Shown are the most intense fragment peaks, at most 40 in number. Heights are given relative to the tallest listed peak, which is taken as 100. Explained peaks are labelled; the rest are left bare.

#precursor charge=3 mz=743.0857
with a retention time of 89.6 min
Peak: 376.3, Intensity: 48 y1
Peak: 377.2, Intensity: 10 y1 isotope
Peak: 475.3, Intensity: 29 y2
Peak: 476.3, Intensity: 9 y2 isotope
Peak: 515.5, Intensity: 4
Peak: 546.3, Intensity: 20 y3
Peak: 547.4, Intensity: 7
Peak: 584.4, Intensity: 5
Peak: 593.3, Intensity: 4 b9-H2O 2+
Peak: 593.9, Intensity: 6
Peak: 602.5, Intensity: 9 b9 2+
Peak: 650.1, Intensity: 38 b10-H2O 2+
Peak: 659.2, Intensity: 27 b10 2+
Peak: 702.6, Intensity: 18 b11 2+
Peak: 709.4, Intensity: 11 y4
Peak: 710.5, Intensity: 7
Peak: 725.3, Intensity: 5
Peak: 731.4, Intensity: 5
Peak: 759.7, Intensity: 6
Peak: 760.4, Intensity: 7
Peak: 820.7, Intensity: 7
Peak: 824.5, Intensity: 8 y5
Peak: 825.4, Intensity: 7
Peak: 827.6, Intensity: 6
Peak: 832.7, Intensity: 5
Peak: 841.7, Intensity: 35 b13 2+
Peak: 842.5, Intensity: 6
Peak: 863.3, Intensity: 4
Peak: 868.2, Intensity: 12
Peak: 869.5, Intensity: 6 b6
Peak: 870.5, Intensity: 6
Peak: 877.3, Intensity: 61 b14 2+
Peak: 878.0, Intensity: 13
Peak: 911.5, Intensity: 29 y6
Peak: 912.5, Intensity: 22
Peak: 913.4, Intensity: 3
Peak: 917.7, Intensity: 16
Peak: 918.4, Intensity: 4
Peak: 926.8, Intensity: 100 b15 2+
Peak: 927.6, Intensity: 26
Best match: K(tmt)VIGIEC(cam)SSISDYAVK(tmt) - probable; (tmt)-KVIGIEC(cam)SSISDYAVK(tmt) - outside chance
Too few site-determining ions to place the modification firmly.
PTMs: a TMT 6/10/11-plex tag on K1, carbamidomethylation on C7 and a TMT 6/10/11-plex tag on K16
Formula: C93[13C]8H169N21[15N]2O30S
Calculated monoisotopic mass: 2226.2336 Da
Mass error: +0.8 ppm
Matched intensity: 71%
Backbone bonds with an ion: 8 of 15
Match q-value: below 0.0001
Protein's organism: Homo sapiens

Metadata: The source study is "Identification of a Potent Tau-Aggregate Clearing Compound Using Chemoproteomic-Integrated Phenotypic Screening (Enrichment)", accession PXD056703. Origin (species): Homo sapiens. The sample: strain: SH-SY5Y; material: cell lysate; extract: streptavidin enrichment of probe-labelled proteins. Digested with trypsin. The spectra come from Orbitrap Fusion Lumos, and fragmentation was by CID. Low-resolution MS/MS; allow 0.5 m/z on fragment masses.